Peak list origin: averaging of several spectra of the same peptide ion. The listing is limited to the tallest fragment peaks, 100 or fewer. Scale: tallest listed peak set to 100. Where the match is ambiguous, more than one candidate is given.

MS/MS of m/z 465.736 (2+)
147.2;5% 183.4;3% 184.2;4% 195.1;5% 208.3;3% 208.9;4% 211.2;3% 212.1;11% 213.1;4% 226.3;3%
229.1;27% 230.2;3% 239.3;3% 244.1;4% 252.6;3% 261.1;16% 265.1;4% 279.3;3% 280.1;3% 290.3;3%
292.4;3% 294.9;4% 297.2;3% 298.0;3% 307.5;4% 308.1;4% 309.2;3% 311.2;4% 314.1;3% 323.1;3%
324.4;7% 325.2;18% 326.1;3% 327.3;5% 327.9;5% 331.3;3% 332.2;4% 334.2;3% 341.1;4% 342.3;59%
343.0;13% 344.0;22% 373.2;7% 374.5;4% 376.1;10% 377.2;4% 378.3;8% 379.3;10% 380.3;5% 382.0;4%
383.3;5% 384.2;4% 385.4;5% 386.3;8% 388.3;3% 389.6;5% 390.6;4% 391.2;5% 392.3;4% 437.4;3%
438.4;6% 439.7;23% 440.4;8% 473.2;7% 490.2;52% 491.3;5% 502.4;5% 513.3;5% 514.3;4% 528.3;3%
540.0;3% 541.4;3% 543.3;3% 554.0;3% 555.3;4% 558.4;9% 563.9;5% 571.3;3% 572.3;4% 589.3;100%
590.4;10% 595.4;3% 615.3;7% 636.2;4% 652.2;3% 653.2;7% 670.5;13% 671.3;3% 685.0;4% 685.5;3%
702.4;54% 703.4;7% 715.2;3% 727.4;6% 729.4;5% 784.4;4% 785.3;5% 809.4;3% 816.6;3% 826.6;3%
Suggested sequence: NNLVNDNK
Confidence in the match: confident
Molecular formula: C37H63N13O15 | Monoisotopic mass: 929.4567 Da | Matched intensity: 52%
Ion assignments: 147.2 is y1, 212.1 is b2-NH3, 229.1 is b2, 244.1 is y2-NH3, 261.1 is y2, 325.2 is b3-NH3, 342.3 is b3, 376.1 is y3, 473.2 is y4-NH3, 490.2 is y4, 491.3 is y4+i, 555.3 is b5, 571.3 is y5-H2O, 572.3 is y5-NH3, 589.3 is y5, 590.4 is y5+i, 670.5 is b6, 702.4 is y6, 703.4 is y6+i, 784.4 is b7

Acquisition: Organism(s): Schizosaccharomyces pombe. Fragmentation was done with CID. Fragment masses are of low resolution, good to about 0.5 m/z.